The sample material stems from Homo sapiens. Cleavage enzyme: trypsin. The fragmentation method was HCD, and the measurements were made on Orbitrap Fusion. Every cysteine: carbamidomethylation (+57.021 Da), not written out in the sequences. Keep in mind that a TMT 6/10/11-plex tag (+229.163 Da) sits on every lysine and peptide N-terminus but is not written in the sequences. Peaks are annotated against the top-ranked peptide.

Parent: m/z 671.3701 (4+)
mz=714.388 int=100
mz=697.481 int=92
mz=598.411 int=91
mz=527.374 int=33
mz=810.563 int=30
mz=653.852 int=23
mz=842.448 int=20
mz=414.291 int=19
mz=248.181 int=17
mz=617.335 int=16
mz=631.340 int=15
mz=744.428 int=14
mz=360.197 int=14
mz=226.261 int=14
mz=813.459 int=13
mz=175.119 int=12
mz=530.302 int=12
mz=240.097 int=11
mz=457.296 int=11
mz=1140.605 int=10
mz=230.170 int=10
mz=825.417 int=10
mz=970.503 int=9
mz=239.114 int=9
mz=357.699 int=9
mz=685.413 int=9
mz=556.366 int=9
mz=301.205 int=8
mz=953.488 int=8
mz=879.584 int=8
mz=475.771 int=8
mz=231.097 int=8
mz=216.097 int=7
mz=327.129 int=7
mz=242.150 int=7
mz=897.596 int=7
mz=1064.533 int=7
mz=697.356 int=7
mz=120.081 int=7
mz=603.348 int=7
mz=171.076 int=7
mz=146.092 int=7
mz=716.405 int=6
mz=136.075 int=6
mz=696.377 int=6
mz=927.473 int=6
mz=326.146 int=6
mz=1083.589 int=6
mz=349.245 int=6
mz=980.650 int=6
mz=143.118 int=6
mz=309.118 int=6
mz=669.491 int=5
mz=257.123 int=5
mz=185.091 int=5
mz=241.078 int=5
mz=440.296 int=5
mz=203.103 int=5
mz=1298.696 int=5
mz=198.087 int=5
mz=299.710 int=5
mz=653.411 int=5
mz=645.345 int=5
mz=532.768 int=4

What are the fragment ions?
175.12 (y1); 360.20 (y3); 530.30 (y5); 617.34 (y6); 714.39 (y7); 357.70 (y7^2); 842.45 (y8); 970.50 (y9); 1083.59 (y10); 1140.61 (y11); 301.21 (b1); 414.29 (b2); 527.37 (b3); 598.41 (b4); 697.48 (b5); 810.56 (b6); 897.60 (b7); 696.38 (y7-H2O); 697.36 (y7-NH3); 825.42 (y8-NH3); 879.58 (b7-H2O); 185.09 (int PS); 198.09 (int QS-H2O); 203.10 (int TE-CO); 216.10 (int QS); 231.10 (int TE); 242.15 (int LQ); 257.12 (int QQ); 230.17 (intact tag)

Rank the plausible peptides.
AIIAVLSTEEQSAGLQQPSGIGQR [high, 99%]

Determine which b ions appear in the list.
b1, b2, b3, b4, b5, b6 and b7.